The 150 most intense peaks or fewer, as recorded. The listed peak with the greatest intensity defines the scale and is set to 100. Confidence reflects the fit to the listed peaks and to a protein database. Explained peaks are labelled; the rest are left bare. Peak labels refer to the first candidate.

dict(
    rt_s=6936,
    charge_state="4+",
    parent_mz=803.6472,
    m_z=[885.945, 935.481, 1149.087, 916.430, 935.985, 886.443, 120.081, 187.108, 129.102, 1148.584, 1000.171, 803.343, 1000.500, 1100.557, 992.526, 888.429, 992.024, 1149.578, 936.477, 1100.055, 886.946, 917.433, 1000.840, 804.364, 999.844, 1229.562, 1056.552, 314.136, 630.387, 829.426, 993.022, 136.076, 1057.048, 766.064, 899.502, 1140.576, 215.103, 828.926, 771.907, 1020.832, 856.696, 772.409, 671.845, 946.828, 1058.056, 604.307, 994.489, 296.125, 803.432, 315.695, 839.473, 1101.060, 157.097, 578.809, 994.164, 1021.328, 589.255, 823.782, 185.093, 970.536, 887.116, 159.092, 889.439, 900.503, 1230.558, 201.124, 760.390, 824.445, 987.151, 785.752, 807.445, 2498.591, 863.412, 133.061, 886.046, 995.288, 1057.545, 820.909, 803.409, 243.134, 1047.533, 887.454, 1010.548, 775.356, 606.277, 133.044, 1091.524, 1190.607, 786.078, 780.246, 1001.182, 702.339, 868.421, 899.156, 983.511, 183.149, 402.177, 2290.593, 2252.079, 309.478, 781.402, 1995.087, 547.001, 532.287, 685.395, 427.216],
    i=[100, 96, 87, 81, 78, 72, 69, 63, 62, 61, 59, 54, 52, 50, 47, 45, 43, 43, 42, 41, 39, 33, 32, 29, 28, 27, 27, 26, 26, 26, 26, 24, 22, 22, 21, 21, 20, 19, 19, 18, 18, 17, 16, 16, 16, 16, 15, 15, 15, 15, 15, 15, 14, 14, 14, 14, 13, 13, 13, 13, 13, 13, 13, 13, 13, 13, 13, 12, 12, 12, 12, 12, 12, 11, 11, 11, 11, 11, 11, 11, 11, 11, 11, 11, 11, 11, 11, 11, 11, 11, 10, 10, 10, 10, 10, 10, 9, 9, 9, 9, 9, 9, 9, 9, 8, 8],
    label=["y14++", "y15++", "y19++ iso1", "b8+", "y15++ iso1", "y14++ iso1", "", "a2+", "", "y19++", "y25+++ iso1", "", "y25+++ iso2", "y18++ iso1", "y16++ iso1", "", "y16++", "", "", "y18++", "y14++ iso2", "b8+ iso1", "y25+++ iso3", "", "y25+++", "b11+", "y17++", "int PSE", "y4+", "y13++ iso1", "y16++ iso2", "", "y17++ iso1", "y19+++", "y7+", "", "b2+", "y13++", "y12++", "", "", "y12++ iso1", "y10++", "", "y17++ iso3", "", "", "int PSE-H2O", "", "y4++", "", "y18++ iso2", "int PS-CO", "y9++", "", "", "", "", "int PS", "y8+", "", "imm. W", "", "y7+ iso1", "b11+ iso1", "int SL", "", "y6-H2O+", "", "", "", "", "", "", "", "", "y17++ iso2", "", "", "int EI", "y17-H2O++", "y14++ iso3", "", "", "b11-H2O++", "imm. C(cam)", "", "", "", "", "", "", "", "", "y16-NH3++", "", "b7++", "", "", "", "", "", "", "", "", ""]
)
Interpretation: DVC[+57.0215]SRGQLPSEIVNNSLWWAGPDWLRR
Conf.: 99%
Lower-ranked matches: -
PTMs: carbamidomethylation on C3
Formula: C142H215N43O41S
Error: -5.7 ppm
Bond coverage: 15 of 26
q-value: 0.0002
Neutral mass: 3210.560 Da
Order taken from the database: D1-V2, C3-Q7, S16-L17, G21-D23, W24-R27

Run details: This one is from Trichoplusia ni. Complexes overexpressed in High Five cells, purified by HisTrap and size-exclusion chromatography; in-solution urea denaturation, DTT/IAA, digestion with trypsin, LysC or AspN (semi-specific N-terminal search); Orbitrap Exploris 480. Recorded for this sample: strain: High Five cells; material: purified recombinant human UBR4/KCMF1/CALM1 complex with copurified insect proteins; extract: HisTrap affinity and size-exclusion purification. Enzymatic digestion was performed using Asp-N. Data were collected with HCD fragmentation on Orbitrap Exploris 480.